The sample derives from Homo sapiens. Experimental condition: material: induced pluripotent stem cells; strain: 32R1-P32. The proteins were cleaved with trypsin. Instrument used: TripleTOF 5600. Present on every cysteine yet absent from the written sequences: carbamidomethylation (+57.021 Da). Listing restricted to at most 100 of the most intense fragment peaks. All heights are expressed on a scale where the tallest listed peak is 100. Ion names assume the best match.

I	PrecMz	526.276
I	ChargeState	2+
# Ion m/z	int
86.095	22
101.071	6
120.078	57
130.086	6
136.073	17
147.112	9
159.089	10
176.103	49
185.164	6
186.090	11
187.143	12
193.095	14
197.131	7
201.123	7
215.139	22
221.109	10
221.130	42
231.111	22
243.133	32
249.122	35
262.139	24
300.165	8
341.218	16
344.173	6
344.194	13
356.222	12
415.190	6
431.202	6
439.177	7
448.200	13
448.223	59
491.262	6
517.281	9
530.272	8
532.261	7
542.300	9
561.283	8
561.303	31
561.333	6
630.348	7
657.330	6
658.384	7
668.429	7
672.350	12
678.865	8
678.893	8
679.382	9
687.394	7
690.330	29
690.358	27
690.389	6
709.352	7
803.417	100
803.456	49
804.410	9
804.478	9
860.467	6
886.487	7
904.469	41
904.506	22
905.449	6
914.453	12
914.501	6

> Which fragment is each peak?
{"y1 +K": 147.112, "y2 +D": 262.139, "y3 +W": 448.223, "y4 +I": 561.303, "y5 +E": 690.358, "y6 +L": 803.417, "y7 +T": 904.469, "b2 +FT": 249.122, "b7": 905.449, "y1-NH3": 130.086, "b2-H2O": 231.111, "b3-H2O": 344.194, "a2": 221.130, "parent-H2O++": 517.281, "internal-TL-CO": 187.143, "internal-TL": 215.139, "internal-LE": 243.133, "internal-LEIW": 542.300, "immonium L/I": 86.095, "immonium F": 120.078}

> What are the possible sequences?
FTLEIWDK
P(correct): 0.99

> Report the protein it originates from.
Brefeldin A-inhibited guanine nucleotide-exchange protein 1 (ARFGEF1, Q9Y6D6), residues 1515 to 1522.

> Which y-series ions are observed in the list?
y1, y2, y3, y4, y5, y6 and y7.